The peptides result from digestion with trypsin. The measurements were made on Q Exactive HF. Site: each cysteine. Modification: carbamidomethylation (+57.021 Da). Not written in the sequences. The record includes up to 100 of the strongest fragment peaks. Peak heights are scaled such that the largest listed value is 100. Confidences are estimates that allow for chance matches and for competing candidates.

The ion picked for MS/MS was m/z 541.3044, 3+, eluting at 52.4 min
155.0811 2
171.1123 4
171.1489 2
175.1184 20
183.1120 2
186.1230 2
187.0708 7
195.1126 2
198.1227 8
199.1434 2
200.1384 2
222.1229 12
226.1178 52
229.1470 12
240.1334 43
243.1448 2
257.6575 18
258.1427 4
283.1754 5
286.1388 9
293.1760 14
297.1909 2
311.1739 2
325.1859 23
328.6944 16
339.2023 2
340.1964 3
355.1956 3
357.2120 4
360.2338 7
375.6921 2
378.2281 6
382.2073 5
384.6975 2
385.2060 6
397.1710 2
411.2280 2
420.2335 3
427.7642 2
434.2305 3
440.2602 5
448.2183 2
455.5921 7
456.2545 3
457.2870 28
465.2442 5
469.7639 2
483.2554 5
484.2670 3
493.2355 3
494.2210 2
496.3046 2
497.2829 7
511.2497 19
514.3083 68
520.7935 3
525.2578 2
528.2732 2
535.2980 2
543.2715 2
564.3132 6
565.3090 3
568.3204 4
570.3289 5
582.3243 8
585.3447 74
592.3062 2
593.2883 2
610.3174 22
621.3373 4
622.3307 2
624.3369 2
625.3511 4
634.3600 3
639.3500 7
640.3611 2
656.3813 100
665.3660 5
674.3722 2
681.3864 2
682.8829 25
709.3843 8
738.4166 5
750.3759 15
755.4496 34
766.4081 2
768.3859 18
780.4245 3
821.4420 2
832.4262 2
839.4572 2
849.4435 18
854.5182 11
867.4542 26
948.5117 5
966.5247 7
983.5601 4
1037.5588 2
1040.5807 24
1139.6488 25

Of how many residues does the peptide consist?
16 residues in total.

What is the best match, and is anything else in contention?
- EKPQVGEVVQVGPGKA (90%)

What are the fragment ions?
155.08  GP internal
171.15  VV-CO internal
186.12  GK internal
187.07  GE internal
199.14  VV internal
226.12  PQ internal
240.13  b2-H2O
258.14  b2
286.14  VGE internal
311.17  b6-H2O 2+
328.69  y7 2+
355.20  b3
375.69  b7-H2O 2+
378.23  y8 2+
384.70  b7 2+
427.76  y9 2+
434.23  b8 2+
455.59  y14 3+
465.24  b4-H2O
483.26  b4
520.79  y11 2+
535.30  precursor-H2O 3+
564.31  b5-H2O
565.31  b5-NH3
570.33  y12 2+
582.32  b5
621.34  b6-H2O
622.33  b6-NH3
625.35  y13-H2O 2+
634.36  y13 2+
639.35  b6
656.38  y7
665.37  b13-H2O 2+
674.37  b13 2+
682.88  y14 2+
738.42  y8-NH3
750.38  b7-H2O
755.45  y8
768.39  b7
849.44  b8-H2O
854.52  y9
867.45  b8
948.51  b9-H2O
966.52  b9
983.56  y10
1040.58  y11
1139.65  y12